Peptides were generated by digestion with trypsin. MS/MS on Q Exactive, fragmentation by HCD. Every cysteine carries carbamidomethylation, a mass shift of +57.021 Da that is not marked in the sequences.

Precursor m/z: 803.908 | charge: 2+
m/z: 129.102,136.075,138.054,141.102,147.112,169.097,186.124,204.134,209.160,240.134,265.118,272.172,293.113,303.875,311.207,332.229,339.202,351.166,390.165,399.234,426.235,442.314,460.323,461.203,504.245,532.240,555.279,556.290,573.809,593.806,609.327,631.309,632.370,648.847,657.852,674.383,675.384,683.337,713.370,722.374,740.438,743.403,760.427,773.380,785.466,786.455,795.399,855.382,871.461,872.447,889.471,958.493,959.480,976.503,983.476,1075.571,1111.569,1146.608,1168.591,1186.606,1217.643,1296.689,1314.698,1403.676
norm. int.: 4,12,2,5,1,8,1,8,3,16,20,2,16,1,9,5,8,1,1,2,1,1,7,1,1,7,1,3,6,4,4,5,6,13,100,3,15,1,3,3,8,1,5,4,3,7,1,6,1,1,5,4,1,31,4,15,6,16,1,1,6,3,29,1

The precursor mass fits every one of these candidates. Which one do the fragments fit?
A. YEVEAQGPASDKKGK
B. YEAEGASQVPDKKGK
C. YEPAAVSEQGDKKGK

C, sequence YEPAAVSEQGDKKGK. Matching the b and y ions to the spectrum gives 9 for A, 9 for B and 22 for C.

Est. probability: 99%
What each peak is: {"y1": 147.112, "y2": 204.134, "y3": 332.229, "y4": 460.323, "y6": 632.370, "y7": 760.427, "y8": 889.471, "y9": 976.503, "y10": 1075.571, "y11": 1146.608, "y11++": 573.809, "y12": 1217.643, "y12++": 609.327, "y13": 1314.698, "y13++": 657.852, "y14++": 722.374, "b2": 293.113, "b3": 390.165, "b4": 461.203, "b5": 532.240, "b6": 631.309, "b13": 1403.676, "y1-H2O": 129.102, "y2-H2O": 186.124, "y4-H2O": 442.314, "y7-NH3": 743.403, "y8-H2O": 871.461, "y8-NH3": 872.447, "y9-H2O": 958.493, "y9-NH3": 959.480, "y13-H2O": 1296.689, "y13-H2O++": 648.847, "y14-H2O++": 713.370, "a2": 265.118, "a5": 504.245, "precursor-NH3++": 795.399, "internal PA-CO": 141.102, "internal PA": 169.097, "internal PAA": 240.134, "internal PAAV": 339.202, "internal PAAVS": 426.235, "internal PAAVSE": 555.279, "imm(Y)": 136.075}